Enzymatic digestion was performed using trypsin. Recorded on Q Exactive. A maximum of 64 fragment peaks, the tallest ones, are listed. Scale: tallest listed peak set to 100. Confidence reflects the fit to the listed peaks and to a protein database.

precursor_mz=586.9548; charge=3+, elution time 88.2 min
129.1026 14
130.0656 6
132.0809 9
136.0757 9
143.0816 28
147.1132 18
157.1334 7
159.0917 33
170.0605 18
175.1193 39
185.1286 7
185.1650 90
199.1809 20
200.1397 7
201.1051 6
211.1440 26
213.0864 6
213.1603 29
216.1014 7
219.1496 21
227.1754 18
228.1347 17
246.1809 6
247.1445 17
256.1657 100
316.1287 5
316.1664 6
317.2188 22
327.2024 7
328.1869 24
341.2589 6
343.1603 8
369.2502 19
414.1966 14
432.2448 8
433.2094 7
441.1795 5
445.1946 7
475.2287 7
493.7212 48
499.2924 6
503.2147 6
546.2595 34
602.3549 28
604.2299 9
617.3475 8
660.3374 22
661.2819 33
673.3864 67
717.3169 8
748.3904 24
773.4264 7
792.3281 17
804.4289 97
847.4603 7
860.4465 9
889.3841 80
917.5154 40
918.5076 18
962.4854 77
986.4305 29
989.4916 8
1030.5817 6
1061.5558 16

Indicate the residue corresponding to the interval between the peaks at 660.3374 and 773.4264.
The peaks are 113.0890 apart, matching leucine or isoleucine (L/I) with residue mass 113.0841.

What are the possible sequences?
VFADLNLPPMDAANDR
Confidence in the match: 0.99

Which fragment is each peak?
- y1, 175.12
- y4, 475.23
- y5, 546.26
- y6, 661.28
- y7, 792.33
- y8, 889.38
- y8²⁺, 445.19
- y9, 986.43
- y9²⁺, 493.72
- b2, 247.14
- b4, 433.21
- b6, 660.34
- b7, 773.43
- a2, 219.15
- internal-DLN, 343.16
- internal-ADLN, 414.20
- internal-PPMD, 441.18

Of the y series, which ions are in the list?
y1, y4, y5, y6, y7, y8 and y9.

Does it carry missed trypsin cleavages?
No site was missed.

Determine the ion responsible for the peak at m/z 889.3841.
mz=889.3841; ion=y8; description=the last 8 residues (PMDAANDR), charge 1+